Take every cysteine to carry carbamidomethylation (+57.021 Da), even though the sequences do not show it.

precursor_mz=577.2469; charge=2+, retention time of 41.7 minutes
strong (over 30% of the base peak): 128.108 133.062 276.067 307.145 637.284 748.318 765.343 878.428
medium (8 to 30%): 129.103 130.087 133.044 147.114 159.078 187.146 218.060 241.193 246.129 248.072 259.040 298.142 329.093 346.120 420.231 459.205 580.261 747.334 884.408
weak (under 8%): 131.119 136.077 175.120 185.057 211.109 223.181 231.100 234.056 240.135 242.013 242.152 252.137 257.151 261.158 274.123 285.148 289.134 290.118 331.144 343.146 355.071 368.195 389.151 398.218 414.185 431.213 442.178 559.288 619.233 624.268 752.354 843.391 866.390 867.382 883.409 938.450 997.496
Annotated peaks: 276.067 b2, 637.284 y5, 307.145 y2, 748.318 y6-NH3, 765.343 y6, 878.428 y7, 248.072 a2, 147.114 y1, 129.103 y1-H2O, 420.231 y3, 246.129 int. CI-CO, 130.087 y1-NH3, 580.261 y4, 133.044 imm(C(cam)), 218.060 int. GC, 346.120 int. QGC, 459.205 int. CIQG, 274.123 int. CI, 289.134 y2-H2O, 331.144 int. GCI, 389.151 b3, 242.152 int. IQ, 290.118 y2-NH3
Candidate: DCIQGCICK, 99%
Formula: C44H76N14O16S3
Precursor mass error: +5.8 ppm
Explained intensity: 57%
Backbone bonds with an ion: 7 of 8
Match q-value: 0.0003
Taxon: Bombyx mori
Residues whose order the peaks leave open: D1-C2

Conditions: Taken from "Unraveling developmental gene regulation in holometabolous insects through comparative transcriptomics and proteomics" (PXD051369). The sample comes from Bombyx mori. Recorded for this sample: material: whole animal; time: egg, freshly laid (white); stage: egg. The digesting enzyme was trypsin. Instrument = Orbitrap Exploris 480; fragmentation = HCD.